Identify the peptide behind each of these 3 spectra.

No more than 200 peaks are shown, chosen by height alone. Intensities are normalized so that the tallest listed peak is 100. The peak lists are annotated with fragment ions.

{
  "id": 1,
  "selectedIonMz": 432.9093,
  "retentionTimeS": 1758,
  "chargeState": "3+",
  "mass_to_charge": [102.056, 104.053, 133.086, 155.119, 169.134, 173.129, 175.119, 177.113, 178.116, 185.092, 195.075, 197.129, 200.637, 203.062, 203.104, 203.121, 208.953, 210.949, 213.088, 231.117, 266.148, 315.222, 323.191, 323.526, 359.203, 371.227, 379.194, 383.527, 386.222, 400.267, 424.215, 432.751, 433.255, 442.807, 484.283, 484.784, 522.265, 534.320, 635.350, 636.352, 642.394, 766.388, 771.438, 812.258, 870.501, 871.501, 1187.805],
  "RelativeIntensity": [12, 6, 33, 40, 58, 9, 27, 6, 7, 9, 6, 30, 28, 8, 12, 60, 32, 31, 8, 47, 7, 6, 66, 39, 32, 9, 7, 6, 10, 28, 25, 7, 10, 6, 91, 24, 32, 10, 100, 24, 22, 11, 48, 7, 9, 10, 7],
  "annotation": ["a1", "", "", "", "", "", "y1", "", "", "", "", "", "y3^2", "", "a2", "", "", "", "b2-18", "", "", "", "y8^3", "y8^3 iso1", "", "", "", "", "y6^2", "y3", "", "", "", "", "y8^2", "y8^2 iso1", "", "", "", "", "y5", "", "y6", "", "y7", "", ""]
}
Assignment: ETVPVELEPKR
Confidence: firm

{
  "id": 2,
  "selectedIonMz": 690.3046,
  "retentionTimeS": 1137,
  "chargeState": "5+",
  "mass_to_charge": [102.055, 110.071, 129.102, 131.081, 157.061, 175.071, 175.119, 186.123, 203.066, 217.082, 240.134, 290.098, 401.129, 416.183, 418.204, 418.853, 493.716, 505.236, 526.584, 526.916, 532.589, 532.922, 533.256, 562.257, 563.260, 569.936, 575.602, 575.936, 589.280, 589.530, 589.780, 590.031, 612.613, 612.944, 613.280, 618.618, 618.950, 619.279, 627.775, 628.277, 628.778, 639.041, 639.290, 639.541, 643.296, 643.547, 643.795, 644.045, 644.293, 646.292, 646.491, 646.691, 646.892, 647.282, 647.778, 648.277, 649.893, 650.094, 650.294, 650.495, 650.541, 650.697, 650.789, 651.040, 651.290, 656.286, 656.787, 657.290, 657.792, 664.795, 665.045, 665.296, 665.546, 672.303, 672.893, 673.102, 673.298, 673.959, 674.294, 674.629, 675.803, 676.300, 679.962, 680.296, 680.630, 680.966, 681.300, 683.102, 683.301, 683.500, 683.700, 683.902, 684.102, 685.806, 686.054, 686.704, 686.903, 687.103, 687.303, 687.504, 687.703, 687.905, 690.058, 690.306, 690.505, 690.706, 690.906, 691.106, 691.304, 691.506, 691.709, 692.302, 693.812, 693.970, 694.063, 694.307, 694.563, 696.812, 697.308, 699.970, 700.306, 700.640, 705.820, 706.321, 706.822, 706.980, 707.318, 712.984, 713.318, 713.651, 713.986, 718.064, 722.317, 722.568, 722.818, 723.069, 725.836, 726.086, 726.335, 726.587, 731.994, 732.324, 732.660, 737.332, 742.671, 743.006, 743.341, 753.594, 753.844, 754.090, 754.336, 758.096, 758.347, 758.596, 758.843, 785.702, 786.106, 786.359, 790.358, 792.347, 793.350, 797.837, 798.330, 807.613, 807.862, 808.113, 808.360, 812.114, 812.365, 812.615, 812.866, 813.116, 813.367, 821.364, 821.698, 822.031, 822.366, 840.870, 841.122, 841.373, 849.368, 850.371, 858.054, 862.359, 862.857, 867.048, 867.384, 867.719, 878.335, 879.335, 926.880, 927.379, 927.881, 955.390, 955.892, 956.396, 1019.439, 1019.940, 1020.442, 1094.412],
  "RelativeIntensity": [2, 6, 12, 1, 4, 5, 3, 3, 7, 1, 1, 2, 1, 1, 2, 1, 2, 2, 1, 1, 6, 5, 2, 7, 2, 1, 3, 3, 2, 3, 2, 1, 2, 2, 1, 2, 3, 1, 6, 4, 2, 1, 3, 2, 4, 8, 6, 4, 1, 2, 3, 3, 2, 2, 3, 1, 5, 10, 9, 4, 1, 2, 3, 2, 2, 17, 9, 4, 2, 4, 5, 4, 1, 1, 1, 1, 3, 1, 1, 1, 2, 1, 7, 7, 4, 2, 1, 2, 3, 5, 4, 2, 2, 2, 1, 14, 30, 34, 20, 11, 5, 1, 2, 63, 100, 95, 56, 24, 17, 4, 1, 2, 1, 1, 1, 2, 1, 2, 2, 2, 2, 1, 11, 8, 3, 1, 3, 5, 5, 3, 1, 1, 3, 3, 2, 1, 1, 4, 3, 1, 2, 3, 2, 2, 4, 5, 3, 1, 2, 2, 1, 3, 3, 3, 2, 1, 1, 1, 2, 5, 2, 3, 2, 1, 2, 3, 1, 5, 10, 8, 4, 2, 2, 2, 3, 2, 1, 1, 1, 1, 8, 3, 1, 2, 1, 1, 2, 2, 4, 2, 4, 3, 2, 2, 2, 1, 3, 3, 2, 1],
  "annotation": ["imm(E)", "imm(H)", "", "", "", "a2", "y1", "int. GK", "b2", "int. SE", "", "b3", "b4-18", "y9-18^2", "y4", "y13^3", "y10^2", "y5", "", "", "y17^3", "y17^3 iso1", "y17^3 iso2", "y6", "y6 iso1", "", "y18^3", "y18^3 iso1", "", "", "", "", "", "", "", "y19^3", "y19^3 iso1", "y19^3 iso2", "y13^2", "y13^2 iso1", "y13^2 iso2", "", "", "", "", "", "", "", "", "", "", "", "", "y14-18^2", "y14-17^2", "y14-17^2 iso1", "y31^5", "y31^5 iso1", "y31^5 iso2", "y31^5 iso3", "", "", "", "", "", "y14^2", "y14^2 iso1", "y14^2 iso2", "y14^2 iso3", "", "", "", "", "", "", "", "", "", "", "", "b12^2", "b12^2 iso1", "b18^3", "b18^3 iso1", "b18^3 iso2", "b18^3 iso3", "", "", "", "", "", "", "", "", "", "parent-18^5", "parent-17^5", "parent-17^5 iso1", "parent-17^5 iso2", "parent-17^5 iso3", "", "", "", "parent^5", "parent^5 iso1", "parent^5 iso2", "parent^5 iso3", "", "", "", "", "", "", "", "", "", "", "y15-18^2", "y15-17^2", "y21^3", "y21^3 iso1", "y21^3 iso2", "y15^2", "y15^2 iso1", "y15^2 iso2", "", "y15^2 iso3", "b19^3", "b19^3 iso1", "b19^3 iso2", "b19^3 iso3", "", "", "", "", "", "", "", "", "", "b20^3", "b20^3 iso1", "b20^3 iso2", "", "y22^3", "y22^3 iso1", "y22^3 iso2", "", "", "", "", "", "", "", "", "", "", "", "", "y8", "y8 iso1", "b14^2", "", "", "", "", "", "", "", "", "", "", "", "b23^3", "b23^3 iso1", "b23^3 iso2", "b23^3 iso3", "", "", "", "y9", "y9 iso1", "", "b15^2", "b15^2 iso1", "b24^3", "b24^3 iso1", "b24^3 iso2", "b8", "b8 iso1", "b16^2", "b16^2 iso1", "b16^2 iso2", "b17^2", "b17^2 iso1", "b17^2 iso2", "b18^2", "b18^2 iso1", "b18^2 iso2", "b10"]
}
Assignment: SDSEEKSDSEKKEDEEGKVGPGNHGTEGSGGER
Confidence: firm

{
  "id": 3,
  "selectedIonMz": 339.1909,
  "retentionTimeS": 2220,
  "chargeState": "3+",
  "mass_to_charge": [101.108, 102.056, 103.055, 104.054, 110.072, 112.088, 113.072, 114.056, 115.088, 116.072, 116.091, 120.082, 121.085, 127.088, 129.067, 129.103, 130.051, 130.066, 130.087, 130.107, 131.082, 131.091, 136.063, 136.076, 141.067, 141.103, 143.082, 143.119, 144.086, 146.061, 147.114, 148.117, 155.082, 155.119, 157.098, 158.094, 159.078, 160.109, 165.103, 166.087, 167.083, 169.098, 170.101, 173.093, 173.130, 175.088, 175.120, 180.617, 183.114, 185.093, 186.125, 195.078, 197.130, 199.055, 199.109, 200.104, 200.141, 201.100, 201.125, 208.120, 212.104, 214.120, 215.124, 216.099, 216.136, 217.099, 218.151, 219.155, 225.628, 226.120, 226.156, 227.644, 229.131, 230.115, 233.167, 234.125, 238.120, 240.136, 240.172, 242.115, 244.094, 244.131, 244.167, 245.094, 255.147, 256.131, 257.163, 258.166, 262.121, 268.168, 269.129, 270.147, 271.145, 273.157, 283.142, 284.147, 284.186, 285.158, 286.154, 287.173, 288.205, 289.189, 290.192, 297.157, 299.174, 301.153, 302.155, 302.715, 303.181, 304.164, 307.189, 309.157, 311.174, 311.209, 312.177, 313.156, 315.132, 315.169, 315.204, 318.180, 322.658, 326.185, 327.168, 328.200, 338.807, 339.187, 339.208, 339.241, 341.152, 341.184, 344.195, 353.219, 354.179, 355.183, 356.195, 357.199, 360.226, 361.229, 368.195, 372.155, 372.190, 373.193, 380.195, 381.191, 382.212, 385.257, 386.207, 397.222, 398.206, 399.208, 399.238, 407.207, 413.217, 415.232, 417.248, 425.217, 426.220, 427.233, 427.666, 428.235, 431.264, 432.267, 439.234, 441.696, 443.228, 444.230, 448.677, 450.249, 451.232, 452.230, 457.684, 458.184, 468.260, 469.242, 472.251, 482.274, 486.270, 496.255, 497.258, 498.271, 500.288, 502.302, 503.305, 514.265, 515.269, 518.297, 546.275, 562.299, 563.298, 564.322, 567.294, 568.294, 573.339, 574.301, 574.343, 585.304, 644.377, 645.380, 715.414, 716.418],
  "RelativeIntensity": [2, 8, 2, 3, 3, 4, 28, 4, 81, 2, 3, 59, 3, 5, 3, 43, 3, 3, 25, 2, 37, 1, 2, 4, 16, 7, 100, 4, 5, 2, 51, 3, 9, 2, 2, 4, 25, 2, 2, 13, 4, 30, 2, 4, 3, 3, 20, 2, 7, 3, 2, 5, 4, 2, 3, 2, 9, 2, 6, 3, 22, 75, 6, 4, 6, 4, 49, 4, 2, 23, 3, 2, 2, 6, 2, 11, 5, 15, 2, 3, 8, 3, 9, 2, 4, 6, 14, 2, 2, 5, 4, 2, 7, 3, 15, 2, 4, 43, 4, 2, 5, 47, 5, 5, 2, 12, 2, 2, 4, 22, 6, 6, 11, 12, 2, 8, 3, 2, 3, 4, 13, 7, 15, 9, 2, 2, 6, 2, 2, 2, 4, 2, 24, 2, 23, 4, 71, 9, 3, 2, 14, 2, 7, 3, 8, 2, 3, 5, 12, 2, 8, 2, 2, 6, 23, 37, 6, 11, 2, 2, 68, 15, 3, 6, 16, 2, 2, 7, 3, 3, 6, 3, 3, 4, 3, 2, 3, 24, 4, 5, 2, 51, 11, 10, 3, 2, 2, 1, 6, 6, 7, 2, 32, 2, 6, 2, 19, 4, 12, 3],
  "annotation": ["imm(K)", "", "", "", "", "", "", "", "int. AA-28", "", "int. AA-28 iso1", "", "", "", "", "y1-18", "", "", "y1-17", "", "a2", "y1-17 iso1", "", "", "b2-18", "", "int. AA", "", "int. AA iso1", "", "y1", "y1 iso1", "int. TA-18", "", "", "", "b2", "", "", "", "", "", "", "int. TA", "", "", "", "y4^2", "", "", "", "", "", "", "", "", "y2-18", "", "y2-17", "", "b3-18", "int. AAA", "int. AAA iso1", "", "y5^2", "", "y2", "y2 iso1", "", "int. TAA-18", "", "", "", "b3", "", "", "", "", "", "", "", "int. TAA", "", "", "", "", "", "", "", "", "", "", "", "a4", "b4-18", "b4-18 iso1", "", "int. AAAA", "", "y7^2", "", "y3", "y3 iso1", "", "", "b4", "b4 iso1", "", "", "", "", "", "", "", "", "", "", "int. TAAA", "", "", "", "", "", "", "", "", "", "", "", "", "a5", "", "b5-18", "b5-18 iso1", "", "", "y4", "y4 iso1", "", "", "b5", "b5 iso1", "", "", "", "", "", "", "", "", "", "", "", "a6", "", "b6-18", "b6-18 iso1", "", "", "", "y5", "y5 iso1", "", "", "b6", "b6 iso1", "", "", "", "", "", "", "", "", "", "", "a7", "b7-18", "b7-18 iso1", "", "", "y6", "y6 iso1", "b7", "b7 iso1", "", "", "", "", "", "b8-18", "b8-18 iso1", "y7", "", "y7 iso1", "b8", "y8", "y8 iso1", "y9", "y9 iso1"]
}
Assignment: GTAAAAAAAAAAK
Confidence: firm

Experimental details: The sample under study is from Homo sapiens. Proteins were cut into peptides with trypsin. The fragments were produced by HCD.